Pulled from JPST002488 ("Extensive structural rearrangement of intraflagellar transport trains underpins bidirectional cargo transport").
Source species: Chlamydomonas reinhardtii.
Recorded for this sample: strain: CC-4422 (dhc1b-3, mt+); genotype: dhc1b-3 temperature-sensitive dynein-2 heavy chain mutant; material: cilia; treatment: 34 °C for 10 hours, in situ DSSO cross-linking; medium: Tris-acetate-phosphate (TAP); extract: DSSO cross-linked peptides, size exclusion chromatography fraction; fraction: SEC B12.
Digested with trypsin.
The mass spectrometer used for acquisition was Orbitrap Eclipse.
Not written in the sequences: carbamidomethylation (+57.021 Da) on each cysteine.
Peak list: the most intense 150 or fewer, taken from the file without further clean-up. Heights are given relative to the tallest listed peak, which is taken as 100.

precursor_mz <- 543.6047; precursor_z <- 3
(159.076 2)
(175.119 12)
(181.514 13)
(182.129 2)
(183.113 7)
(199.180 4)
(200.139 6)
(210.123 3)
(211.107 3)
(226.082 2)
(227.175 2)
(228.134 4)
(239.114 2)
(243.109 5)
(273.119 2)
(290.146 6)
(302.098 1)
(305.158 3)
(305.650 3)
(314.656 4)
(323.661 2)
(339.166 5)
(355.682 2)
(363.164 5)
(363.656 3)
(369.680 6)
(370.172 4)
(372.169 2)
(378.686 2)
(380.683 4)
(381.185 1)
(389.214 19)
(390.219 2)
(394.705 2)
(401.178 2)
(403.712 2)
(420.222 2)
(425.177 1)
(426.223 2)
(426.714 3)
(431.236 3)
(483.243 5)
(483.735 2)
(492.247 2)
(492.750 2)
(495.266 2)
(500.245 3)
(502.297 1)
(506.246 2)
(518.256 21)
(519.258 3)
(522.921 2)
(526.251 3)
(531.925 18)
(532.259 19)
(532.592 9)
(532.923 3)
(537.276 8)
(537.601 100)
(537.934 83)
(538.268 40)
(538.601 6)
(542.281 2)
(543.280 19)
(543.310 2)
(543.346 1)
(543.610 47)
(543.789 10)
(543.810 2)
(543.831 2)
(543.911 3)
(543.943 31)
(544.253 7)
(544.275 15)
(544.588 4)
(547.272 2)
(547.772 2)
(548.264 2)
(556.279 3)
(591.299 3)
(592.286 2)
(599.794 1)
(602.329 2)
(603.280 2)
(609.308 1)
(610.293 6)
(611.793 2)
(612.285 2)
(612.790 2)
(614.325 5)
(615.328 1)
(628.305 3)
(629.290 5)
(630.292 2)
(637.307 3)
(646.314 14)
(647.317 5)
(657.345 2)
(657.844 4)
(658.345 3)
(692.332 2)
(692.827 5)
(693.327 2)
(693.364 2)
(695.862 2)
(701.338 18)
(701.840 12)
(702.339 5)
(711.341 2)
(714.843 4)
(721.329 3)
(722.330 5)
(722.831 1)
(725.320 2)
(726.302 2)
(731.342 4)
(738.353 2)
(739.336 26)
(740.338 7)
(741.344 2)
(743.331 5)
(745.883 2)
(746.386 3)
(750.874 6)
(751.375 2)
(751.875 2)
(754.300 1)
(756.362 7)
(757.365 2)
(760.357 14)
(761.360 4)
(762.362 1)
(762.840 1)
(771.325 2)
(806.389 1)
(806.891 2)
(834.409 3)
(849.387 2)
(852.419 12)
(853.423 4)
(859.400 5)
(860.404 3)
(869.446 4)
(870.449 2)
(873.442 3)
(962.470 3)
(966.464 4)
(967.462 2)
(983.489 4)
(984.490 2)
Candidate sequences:
#1 QVQRDELNQEVDR (almost certain)
Chemical formula: C65H109N23O26 | Precursor error: +0.5 ppm | Matched intensity: 63% | From protein: BRO1 domain-containing protein (CHLRE_01g004350v5, A0A2K3E4X9) | Protein positions: 706-718 | Precursor neutral mass: 1627.792 Da | Stretches of unproven order: R4-E6
Peak identities: y1 at 175.119 | y2 at 290.146 | y3 at 389.214 | y4 at 518.256 | y5 at 646.314 | y5++ at 323.661 | y6 at 760.357 | y6++ at 380.683 | y7 at 873.442 | y10++ at 637.307 | y11++ at 701.338 | y12++ at 750.874 | b2 at 228.134 | b6 at 756.362 | b6++ at 378.686 | b7 at 869.446 | b8 at 983.489 | b8++ at 492.247 | b9++ at 556.279 | y2-NH3 at 273.119 | y4-H2O at 500.245 | y5-H2O at 628.305 | y5-NH3 at 629.290 | y5-H2O++ at 314.656 | y6-NH3 at 743.331 | y6-NH3++ at 372.169 | y11-H2O++ at 692.332 | y11-NH3++ at 692.827 | b2-H2O at 210.123 | b2-NH3 at 211.107 | b3-NH3 at 339.166 | b4-NH3 at 495.266 | b5-H2O at 609.308 | b5-NH3 at 610.293 | b5-H2O++ at 305.158 | b5-NH3++ at 305.650 | b6-H2O at 738.353 | b6-NH3 at 739.336 | b6-H2O++ at 369.680 | b6-NH3++ at 370.172 | b7-NH3 at 852.419 | b7-H2O++ at 426.223 | b7-NH3++ at 426.714 | b8-NH3 at 966.464 | b8-H2O++ at 483.243 | b8-NH3++ at 483.735 | b9-H2O++ at 547.272 | b10-H2O++ at 611.793 | b10-NH3++ at 612.285 | a2 at 200.139 | p-H2O+++ at 537.601 | internal NQ at 243.109 | internal RDE at 401.178 | y6++ iso1 at 381.185 | y3 iso1 at 390.219 | b8++ iso1 at 492.750 | y4 iso1 at 519.258 | p-H2O+++ iso1 at 537.934 | p-H2O+++ iso2 at 538.268 | p-H2O+++ iso3 at 538.601 | b9-H2O++ iso1 at 547.772 | b10-NH3++ iso1 at 612.790 | y5-NH3 iso1 at 630.292 | y5 iso1 at 647.317 | y11-NH3++ iso1 at 693.327 | y11++ iso1 at 701.840 | y11++ iso2 at 702.339 | b6-NH3 iso1 at 740.338 | b6-NH3 iso2 at 741.344 | y12++ iso1 at 751.375 | y12++ iso2 at 751.875 | b6 iso1 at 757.365 | y6 iso1 at 761.360 | y6 iso2 at 762.362 | b7-NH3 iso1 at 853.423 | b7 iso1 at 870.449 | b8-NH3 iso1 at 967.462 | b8 iso1 at 984.490
Likely also present: HTADLKLQEGQTMR, 3+, precursor 543.28. Ions: b2 at 239.114 | b4 at 425.177 | y5 at 592.286 | y6 at 721.329 | y7 at 849.387 | y8 at 962.470